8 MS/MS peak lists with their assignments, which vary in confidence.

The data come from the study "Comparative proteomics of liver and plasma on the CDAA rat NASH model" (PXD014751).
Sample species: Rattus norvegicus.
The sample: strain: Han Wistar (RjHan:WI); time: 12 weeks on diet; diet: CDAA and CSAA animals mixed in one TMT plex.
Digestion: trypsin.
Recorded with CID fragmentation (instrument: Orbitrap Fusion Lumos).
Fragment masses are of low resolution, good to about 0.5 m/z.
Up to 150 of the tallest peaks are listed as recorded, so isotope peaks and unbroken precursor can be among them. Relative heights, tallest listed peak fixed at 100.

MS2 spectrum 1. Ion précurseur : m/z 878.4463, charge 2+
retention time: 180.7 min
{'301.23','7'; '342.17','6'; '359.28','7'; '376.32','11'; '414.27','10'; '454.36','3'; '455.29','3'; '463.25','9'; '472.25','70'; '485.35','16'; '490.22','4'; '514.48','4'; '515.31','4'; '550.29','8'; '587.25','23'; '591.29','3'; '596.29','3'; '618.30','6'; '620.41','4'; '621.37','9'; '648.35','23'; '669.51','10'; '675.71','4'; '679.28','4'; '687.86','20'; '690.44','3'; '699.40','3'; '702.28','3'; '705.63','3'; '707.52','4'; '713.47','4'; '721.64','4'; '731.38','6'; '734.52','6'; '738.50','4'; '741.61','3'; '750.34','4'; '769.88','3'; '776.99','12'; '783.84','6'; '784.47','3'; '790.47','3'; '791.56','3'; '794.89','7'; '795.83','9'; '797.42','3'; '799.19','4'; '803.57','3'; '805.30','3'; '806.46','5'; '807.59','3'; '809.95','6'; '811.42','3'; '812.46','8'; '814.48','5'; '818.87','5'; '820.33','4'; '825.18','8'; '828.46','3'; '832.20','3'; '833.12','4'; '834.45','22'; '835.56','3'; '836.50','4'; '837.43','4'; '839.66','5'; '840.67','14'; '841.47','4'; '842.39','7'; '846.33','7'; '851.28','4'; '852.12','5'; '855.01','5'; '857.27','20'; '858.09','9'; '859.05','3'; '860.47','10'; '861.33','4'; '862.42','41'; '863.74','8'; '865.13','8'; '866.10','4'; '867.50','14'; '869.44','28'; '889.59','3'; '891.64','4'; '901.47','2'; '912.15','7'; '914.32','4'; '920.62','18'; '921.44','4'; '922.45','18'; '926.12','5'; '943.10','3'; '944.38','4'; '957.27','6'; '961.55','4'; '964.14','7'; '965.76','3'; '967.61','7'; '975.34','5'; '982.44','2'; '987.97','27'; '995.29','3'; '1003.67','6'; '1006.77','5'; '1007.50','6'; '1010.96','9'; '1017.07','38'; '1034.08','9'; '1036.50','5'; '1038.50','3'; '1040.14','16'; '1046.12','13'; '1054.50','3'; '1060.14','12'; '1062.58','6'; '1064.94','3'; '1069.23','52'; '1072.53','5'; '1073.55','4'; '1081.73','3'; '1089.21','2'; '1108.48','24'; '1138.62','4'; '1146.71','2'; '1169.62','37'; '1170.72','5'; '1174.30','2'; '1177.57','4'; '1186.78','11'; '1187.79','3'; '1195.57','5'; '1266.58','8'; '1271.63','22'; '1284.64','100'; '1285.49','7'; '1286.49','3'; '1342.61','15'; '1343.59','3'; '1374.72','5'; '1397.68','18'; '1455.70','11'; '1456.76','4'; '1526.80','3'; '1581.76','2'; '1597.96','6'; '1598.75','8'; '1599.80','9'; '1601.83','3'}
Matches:
1. [+229.1629]-ALAYWGYDDLPSR, probability 0.99
Molecular formula: C79[13C]4H119N18[15N]O23 | Calculated monoisotopic mass: 1754.8831 Da | Matched intensity: 39% | Bonds covered: 10 of 12 | Neutral mass: 1754.878 Da
Fragment assignments: 301.23 is b1, 342.17 is y3-NH3, 359.28 is y3, 414.27 is b2, 455.29 is y4-NH3, 472.25 is y4, 485.35 is b3, 587.25 is y5, 620.41 is a4, 648.35 is b4, 702.28 is y6, 806.46 is a5, 834.45 is b5, 835.56 is b5 13C, 869.44 is precursor-H2O++, 922.45 is y8, 1036.50 is b7-H2O, 1054.50 is b7, 1108.48 is y9, 1169.62 is b8, 1170.72 is b8 13C, 1266.58 is b9-H2O, 1271.63 is y10, 1284.64 is b9, 1285.49 is b9 13C, 1342.61 is y11, 1343.59 is y11 13C, 1397.68 is b10, 1455.70 is y12, 1456.76 is y12 13C, 1581.76 is b12

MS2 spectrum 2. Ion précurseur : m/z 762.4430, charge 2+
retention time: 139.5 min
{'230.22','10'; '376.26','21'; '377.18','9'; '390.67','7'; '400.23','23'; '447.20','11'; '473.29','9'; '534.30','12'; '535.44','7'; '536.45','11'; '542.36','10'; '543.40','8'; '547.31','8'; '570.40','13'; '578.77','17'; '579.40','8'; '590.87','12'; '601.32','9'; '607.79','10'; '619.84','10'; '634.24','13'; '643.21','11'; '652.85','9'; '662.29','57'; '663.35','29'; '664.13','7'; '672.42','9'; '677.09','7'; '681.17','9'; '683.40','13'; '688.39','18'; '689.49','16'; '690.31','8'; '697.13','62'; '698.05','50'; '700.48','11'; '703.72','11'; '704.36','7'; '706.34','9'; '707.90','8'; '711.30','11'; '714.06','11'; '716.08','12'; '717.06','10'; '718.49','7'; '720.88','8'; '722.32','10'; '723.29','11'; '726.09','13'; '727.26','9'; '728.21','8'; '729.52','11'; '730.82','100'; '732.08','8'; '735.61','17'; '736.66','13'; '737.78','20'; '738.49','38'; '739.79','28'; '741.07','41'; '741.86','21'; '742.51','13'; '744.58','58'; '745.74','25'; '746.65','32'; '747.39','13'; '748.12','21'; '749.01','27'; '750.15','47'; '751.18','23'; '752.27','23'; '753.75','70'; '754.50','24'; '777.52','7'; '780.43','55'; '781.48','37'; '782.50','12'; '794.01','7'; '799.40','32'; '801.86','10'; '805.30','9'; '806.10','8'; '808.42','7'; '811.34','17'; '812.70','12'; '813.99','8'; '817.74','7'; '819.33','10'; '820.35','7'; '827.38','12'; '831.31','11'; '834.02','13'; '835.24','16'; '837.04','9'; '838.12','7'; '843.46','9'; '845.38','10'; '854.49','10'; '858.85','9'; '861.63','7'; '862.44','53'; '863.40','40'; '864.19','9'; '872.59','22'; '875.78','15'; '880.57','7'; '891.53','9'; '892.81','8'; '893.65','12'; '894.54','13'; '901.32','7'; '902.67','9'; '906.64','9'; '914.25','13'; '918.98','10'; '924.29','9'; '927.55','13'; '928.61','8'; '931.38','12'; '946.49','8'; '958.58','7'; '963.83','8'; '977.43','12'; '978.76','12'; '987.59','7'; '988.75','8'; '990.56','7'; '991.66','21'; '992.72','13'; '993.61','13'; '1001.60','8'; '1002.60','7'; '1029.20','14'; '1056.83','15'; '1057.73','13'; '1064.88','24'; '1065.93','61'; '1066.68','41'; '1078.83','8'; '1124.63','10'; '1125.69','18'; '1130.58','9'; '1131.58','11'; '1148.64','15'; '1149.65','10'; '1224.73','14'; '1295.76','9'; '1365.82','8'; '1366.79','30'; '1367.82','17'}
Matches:
1. [+229.1629]-AVFDSIQSAK[+229.1629], probability 0.85
Molecular formula: C63[13C]8H116N14[15N]2O20 | Calculated monoisotopic mass: 1522.8761 Da | Matched intensity: 13% | Bonds covered: 6 of 9 | Neutral mass: 1522.871 Da
Fragment assignments: 376.26 is y1, 400.23 is b2, 447.20 is y2, 534.30 is y3, 547.31 is b3, 662.29 is y4 or b4, 753.75 is precursor-H2O++, 862.44 is y6, 977.43 is y7, 990.56 is b7, 1124.63 is y8, 1130.58 is b9-H2O, 1148.64 is b9, 1149.65 is b9 13C

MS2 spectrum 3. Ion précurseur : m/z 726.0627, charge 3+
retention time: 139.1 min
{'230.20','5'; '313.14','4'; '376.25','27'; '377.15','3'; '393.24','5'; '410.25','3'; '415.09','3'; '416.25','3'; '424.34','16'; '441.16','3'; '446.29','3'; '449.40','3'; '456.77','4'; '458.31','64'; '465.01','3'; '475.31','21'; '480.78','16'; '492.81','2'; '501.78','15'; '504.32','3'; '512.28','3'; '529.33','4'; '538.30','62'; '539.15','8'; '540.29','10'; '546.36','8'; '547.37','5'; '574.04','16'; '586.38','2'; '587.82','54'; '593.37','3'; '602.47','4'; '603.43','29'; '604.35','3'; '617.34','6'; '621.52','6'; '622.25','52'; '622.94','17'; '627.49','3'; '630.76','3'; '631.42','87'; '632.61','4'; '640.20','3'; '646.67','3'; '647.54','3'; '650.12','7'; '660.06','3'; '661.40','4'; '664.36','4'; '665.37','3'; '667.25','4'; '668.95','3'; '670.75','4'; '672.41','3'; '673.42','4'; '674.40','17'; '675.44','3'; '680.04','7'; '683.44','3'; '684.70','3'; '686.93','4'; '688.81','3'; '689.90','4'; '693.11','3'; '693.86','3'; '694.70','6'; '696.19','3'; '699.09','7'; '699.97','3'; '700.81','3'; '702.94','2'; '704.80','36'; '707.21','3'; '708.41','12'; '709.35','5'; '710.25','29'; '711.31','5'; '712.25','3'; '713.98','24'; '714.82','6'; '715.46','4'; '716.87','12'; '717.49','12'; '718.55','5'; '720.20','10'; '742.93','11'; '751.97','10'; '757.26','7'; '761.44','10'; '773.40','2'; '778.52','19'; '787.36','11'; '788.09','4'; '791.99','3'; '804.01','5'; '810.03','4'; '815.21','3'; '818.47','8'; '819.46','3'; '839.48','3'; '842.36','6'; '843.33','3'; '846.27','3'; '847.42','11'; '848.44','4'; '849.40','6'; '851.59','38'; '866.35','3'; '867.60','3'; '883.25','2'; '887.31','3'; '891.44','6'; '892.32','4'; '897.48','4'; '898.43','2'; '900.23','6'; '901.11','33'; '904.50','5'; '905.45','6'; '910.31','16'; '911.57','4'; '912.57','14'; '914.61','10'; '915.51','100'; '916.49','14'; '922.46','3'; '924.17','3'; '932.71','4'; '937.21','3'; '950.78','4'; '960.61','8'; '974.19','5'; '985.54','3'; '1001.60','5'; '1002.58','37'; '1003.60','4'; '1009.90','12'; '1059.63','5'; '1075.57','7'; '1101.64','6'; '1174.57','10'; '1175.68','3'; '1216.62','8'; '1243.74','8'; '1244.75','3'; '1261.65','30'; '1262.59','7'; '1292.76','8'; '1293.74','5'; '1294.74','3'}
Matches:
1. [+229.1629]-T[-18.0106]YFSHIDVSPGSAQVK[+229.1629], probability 0.75
2. [+229.1629]-TYFS[-18.0106]HIDVSPGSAQVK[+229.1629], probability 0.10
Neutral mass: 2175.166 Da
Fragment assignments under the best match: 313.14 is b1, 376.25 is y1, 377.15 is y1 13C, 424.34 is b5++, 475.31 is y2, 480.78 is b6++, 501.78 is y8++, 538.30 is b7++, 587.82 is b8++, 603.43 is y3, 604.35 is y3 13C, 622.25 is y15+++ or b9-H2O++, 631.42 is b9++, 674.40 is y4, 675.44 is y4 13C, 708.41 is b11++, 710.25 is b4, 711.31 is b4 13C, 720.20 is precursor-H2O+++, 742.93 is b12-H2O++, 751.97 is b12++, 761.44 is y5, 778.52 is b13-H2O++, 787.36 is b13++, 818.47 is y6, 819.46 is y6 13C, 847.42 is b5, 848.44 is b5 13C, 851.59 is b14++, 897.48 is y7-H2O, 898.43 is y7-H2O 13C, 901.11 is b15++, 915.51 is y7, 916.49 is y7 13C, 1002.58 is y8, 1003.60 is y8 13C, 1075.57 is b7, 1101.64 is y9, 1174.57 is b8, 1175.68 is b8 13C, 1216.62 is y10, 1261.65 is b9, 1262.59 is b9 13C

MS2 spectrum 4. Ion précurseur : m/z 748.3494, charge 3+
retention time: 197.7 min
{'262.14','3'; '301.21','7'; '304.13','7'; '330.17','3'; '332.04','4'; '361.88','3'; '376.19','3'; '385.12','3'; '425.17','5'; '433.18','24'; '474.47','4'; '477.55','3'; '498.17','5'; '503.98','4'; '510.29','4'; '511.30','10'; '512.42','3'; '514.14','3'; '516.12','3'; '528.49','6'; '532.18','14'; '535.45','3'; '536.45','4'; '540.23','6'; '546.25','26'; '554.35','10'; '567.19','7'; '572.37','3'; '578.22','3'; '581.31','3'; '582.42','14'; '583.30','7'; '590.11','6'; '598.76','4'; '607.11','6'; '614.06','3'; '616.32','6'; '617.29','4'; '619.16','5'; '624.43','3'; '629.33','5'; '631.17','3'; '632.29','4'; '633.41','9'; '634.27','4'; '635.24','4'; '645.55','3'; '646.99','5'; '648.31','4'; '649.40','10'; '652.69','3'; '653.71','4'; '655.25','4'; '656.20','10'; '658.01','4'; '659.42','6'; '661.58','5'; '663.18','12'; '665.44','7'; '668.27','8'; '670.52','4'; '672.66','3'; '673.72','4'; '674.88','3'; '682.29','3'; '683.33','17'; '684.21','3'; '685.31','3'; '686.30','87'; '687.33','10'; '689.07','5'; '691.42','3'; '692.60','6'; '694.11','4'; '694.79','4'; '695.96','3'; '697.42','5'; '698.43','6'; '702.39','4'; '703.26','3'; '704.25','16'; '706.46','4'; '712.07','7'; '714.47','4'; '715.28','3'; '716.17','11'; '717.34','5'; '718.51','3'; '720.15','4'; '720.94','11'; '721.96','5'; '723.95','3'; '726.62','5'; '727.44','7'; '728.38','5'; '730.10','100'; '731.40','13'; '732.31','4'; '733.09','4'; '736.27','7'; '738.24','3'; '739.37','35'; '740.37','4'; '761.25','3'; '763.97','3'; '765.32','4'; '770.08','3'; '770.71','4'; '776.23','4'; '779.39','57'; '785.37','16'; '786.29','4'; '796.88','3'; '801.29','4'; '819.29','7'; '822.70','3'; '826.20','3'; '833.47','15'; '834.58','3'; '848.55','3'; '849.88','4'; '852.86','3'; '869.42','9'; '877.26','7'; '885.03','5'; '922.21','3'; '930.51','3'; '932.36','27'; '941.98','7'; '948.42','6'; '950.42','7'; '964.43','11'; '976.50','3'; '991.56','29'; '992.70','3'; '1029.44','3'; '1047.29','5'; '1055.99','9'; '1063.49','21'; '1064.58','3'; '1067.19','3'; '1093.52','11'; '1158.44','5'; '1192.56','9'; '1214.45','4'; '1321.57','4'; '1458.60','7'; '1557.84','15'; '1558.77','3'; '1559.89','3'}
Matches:
1. [+229.1629]-APLATGEDDDDEVPDLVEN, probability 0.99
Molecular formula: C91[13C]4H148N21[15N]O40 | Calculated monoisotopic mass: 2242.0328 Da | Matched intensity: 37% | Bonds covered: 10 of 18 | Neutral mass: 2242.026 Da
Fragment assignments: 262.14 is y2, 301.21 is b1, 511.30 is b3, 512.42 is b3 13C, 554.35 is a4, 582.42 is b4, 656.20 is b11-H2O++, 668.27 is y6-H2O, 683.33 is b5, 684.21 is b5 13C, 686.30 is y6, 687.33 is y6 13C, 720.94 is b12-H2O++, 730.10 is b12++, 779.39 is b13++, 785.37 is y7, 786.29 is y7 13C, 869.42 is b7, 991.56 is b17++, 1029.44 is y9, 1055.99 is b18++, 1214.45 is b10, 1458.60 is b12

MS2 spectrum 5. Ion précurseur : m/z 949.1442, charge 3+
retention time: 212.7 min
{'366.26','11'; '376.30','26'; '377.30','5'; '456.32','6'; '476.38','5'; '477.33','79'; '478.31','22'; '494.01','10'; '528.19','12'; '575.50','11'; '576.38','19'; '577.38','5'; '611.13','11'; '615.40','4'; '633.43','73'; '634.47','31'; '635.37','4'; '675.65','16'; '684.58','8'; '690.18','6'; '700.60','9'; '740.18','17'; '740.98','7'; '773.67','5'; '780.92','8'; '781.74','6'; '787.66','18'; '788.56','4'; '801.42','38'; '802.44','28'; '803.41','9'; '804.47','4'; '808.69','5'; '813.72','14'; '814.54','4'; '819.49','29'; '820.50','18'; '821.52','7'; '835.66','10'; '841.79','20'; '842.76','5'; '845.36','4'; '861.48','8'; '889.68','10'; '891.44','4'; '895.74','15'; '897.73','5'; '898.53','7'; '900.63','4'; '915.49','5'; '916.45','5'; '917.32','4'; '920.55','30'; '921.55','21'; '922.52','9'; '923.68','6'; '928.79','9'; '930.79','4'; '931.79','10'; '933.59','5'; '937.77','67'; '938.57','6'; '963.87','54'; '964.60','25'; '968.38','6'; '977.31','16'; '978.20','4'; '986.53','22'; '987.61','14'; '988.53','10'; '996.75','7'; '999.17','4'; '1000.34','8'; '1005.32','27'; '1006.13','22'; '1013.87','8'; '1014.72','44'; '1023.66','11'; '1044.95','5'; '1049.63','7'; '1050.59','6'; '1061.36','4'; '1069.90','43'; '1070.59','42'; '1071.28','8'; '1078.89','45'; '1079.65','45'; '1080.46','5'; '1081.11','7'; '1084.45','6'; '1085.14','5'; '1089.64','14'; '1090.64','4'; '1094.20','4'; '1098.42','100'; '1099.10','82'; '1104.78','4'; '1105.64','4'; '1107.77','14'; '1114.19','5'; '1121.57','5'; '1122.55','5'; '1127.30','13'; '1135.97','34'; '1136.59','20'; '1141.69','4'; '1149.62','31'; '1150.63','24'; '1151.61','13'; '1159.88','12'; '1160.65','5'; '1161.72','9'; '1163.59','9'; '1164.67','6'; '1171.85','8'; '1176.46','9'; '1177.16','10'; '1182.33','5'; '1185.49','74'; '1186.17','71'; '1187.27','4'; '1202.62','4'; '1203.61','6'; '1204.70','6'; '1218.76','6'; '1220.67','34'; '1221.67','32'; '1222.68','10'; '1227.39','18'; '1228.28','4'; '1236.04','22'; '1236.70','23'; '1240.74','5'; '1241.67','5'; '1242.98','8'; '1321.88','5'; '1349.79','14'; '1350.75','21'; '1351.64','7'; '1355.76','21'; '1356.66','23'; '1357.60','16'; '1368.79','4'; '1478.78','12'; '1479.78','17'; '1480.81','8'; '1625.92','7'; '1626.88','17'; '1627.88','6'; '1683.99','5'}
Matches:
1. [+229.1629]-LITNDEAYAEEFGNETWGVTK[+229.1629], probability 0.99
Molecular formula: C122[13C]8H195N27[15N]2O42 | Calculated monoisotopic mass: 2844.4223 Da | Matched intensity: 37% | Bonds covered: 14 of 20 | Neutral mass: 2844.411 Da
Fragment assignments: 376.30 is y1, 377.30 is y1 13C, 456.32 is b2, 477.33 is y2, 478.31 is y2 13C, 576.38 is y3, 577.38 is y3 13C, 611.13 is y9++ or b9++, 615.40 is y4-H2O, 633.43 is y4, 634.47 is y4 13C, 675.65 is b10++ or y10-H2O++, 684.58 is y10++, 740.18 is b11++ or y11-H2O++, 813.72 is y12++ or b12++, 819.49 is y5, 820.50 is y5 13C, 841.79 is b13++, 898.53 is b6-NH3, 915.49 is b6, 920.55 is y6, 921.55 is y6 13C, 963.87 is b15++, 986.53 is b7, 987.61 is b7 13C, 1049.63 is y7, 1050.59 is y7 13C, 1135.97 is b18++, 1149.62 is b8, 1150.63 is b8 13C, 1163.59 is y8, 1164.67 is y8 13C, 1185.49 is b19++, 1220.67 is y9 or b9, 1349.79 is b10, 1350.75 is y10-NH3, 1351.64 is y10-NH3 13C, 1478.78 is b11, 1479.78 is y11-NH3, 1480.81 is y11-NH3 13C

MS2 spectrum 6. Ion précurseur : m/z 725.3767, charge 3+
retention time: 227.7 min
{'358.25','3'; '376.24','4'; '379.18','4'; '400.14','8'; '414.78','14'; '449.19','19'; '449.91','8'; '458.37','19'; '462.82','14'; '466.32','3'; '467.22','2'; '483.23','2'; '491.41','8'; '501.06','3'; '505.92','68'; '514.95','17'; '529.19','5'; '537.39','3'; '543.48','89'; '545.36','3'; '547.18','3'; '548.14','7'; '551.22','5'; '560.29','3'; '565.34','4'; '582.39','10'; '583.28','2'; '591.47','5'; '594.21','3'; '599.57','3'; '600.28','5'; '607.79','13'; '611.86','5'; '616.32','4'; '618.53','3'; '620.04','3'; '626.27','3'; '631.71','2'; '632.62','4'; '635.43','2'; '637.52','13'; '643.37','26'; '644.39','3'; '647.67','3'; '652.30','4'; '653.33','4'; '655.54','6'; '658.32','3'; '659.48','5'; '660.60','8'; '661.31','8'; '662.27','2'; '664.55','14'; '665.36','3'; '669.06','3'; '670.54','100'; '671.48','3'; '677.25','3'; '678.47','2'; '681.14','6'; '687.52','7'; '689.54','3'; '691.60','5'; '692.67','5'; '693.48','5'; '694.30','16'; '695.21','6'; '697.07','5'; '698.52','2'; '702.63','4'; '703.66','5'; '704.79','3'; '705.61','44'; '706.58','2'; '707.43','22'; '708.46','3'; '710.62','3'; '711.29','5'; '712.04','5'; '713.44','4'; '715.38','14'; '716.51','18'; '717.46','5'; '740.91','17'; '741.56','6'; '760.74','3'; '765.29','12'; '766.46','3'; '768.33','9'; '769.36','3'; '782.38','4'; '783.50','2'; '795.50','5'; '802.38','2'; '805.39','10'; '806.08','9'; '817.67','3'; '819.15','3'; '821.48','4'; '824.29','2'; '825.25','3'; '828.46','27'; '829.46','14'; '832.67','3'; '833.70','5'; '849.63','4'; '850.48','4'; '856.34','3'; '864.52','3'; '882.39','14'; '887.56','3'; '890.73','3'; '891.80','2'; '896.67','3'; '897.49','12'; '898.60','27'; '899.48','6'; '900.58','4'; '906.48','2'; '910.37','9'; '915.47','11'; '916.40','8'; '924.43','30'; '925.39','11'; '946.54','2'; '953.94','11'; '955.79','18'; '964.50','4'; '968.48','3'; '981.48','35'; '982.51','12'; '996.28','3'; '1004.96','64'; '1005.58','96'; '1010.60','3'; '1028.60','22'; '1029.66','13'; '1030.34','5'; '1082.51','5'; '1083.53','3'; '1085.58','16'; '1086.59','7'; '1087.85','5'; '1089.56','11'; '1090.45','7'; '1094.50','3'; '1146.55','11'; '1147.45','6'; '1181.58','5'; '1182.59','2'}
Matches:
1. [+229.1629]-EEQVISLGPQVAEGENVF, probability 0.90
Molecular formula: C93[13C]4H153N22[15N]O33 | Calculated monoisotopic mass: 2173.1106 Da | Matched intensity: 34% | Bonds covered: 12 of 17 | Neutral mass: 2173.108 Da
Fragment assignments: 379.18 is y3, 543.48 is b8++, 565.34 is y5, 616.32 is b3, 694.30 is y6, 695.21 is y6 13C, 705.61 is b11++, 715.38 is b4, 740.91 is b12++, 765.29 is y7, 766.46 is y7 13C, 805.39 is b13++, 828.46 is b5, 829.46 is b5 13C, 897.49 is b6-H2O, 898.60 is b15++ or b6-NH3, 915.47 is b6, 916.40 is b6 13C, 955.79 is b16++, 1004.96 is b17++, 1028.60 is b7, 1029.66 is b7 13C, 1085.58 is b8, 1086.59 is b8 13C, 1089.56 is y10, 1090.45 is y10 13C, 1146.55 is y11, 1147.45 is y11 13C

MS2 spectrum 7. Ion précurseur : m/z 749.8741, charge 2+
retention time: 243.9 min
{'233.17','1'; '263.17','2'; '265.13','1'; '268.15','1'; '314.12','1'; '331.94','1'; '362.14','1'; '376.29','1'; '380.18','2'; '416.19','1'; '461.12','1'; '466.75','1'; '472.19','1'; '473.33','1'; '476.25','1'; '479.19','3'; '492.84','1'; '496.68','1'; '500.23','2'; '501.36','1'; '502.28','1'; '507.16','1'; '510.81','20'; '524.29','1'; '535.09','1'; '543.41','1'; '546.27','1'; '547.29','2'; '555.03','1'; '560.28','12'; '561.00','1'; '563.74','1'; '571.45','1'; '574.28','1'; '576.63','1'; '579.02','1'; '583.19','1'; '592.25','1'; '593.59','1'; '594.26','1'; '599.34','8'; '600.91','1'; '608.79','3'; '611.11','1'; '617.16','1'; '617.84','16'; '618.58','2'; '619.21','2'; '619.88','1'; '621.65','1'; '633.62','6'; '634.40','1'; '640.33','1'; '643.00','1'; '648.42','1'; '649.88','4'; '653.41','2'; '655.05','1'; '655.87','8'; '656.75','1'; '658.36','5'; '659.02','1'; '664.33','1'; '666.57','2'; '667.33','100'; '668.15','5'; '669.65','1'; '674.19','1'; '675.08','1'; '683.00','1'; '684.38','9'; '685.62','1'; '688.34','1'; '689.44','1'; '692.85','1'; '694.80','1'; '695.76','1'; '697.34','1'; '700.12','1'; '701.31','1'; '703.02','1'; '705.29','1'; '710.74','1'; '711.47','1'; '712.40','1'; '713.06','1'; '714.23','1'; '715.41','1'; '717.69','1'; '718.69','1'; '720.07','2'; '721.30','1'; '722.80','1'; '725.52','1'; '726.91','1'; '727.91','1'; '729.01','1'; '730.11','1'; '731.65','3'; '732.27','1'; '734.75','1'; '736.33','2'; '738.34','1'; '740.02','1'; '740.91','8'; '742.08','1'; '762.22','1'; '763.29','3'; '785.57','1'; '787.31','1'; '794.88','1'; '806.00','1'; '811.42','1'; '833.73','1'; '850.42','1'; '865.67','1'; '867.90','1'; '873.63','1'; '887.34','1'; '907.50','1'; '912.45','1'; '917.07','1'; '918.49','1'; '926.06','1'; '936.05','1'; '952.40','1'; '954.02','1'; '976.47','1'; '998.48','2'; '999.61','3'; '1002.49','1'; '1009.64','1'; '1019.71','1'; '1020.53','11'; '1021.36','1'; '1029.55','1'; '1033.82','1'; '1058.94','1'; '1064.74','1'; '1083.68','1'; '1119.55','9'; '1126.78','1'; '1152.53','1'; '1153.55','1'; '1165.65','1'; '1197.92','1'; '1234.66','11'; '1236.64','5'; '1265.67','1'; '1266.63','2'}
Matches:
1. [+229.1629]-WMSESGIVDVF, probability 0.90
Molecular formula: C66[13C]4H104N13[15N]O20S | Calculated monoisotopic mass: 1497.7377 Da | Matched intensity: 15% | Bonds covered: 5 of 10 | Neutral mass: 1497.734 Da
Fragment assignments: 380.18 is y3, 479.19 is y4, 547.29 is b2, 736.33 is y7, 740.91 is precursor-H2O++, 763.29 is b4, 1020.53 is b7, 1021.36 is b7 13C, 1119.55 is b8, 1234.66 is b9

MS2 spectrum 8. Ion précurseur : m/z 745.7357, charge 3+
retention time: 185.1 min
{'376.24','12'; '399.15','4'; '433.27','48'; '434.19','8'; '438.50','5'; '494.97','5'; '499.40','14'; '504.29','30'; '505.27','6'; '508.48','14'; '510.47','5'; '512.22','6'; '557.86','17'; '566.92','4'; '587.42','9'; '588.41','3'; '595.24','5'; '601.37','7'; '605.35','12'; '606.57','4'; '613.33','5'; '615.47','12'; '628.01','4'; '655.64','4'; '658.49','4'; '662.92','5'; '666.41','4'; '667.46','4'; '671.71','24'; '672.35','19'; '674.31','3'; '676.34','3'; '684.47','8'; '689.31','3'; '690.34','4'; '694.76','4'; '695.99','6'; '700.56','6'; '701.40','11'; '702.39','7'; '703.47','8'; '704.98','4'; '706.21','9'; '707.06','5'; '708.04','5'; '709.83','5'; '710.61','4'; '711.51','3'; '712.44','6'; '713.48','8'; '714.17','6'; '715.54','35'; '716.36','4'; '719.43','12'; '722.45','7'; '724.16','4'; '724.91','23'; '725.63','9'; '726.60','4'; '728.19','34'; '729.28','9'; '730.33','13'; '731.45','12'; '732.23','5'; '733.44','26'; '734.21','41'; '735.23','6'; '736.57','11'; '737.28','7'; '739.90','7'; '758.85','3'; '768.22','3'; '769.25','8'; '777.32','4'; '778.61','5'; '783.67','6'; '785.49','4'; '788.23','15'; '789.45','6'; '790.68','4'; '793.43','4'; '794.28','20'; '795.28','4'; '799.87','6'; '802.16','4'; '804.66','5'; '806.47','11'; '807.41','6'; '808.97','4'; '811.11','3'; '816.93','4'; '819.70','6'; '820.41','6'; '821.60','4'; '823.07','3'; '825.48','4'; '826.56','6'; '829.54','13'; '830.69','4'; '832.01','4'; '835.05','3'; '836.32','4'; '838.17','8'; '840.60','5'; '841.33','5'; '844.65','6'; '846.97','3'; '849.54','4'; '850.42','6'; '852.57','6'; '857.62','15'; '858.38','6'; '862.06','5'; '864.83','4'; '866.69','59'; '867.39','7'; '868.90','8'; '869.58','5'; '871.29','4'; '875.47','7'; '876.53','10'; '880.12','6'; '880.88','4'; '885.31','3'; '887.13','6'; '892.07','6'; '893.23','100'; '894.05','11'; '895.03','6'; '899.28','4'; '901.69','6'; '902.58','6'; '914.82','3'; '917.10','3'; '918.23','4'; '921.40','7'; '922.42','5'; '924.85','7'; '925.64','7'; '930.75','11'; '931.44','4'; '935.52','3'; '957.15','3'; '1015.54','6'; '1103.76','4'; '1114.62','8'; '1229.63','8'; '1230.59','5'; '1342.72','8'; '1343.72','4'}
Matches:
1. [+229.1629]-LNAAETWVDISSNTAGK[+229.1629], probability 0.99
Molecular formula: C92[13C]8H161N23[15N]2O32 | Calculated monoisotopic mass: 2234.1949 Da | Matched intensity: 43% | Bonds covered: 12 of 16 | Neutral mass: 2234.185 Da
Fragment assignments: 376.24 is y1, 433.27 is y2, 434.19 is y2 13C, 504.29 is y3, 505.27 is y3 13C, 508.48 is b7++, 557.86 is b8++, 587.42 is y4-H2O, 588.41 is y4-H2O 13C, 605.35 is y4, 615.47 is b9++, 671.71 is b10++, 701.40 is y5-H2O, 715.54 is b11++, 719.43 is y5, 728.19 is b5, 729.28 is b5 13C, 806.47 is y6, 807.41 is y6 13C, 829.54 is b6, 830.69 is b6 13C, 857.62 is b14-H2O++, 866.69 is b14++, 876.53 is y7-NH3, 893.23 is b15-H2O++ or y7, 930.75 is b16++, 1015.54 is b7, 1114.62 is b8, 1229.63 is b9, 1230.59 is b9 13C, 1342.72 is b10, 1343.72 is b10 13C